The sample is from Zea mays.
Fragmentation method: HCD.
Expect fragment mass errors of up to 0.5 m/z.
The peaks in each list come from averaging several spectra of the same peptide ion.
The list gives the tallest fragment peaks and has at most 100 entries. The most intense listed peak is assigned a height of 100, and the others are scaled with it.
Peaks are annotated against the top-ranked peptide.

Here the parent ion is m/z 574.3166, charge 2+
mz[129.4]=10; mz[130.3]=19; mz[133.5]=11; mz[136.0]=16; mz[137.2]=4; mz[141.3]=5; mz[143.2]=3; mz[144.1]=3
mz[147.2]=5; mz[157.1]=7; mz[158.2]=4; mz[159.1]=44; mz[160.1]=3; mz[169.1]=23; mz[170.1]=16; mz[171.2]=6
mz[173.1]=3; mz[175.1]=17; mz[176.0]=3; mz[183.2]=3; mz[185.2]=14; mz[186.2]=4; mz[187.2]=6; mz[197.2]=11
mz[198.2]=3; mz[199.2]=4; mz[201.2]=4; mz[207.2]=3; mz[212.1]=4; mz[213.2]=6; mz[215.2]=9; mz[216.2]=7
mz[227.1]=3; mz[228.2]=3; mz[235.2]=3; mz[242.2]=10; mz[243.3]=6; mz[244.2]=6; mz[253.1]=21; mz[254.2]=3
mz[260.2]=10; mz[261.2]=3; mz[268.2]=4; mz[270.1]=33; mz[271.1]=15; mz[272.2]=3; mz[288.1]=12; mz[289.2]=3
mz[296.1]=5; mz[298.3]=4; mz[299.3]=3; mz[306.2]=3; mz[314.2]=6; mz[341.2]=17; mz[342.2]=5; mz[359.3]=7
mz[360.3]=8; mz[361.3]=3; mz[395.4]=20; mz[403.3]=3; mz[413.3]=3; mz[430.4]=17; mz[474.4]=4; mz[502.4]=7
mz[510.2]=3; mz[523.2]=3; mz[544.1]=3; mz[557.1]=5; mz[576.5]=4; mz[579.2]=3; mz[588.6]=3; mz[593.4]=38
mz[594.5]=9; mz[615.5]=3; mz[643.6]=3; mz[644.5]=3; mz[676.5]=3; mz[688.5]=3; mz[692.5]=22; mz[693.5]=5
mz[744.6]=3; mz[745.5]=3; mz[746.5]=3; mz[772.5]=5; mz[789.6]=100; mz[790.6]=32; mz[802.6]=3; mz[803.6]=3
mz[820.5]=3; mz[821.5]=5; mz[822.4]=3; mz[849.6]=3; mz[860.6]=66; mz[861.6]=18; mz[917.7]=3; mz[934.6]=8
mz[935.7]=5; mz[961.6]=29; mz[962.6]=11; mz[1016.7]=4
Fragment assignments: 175.1 -> y1 +R, 430.4 -> y4 +AAL, 593.4 -> y5 +Y, 692.5 -> y6 +V, 789.6 -> y7 +P, 395.4 -> y7^2, 860.6 -> y8 +A, 961.6 -> y9 +T, 341.2 -> b3-H2O, 260.2 -> a2, 270.1 -> b2-H2O or y2-H2O, 288.1 -> b2 or y2, 136.0 -> Imm-Y, 594.5 -> y5 isotope, 693.5 -> y6 isotope, 790.6 -> y7 isotope, 861.6 -> y8 isotope, 962.6 -> y9 isotope
Proposed peptide: WTAPVYAALR (0.99)
Modifications: none
Chemical formula: C55H82N14O13
Intensity explained: 50%
Cleavages seen: 7 of 9
Order taken from the database: A7-L9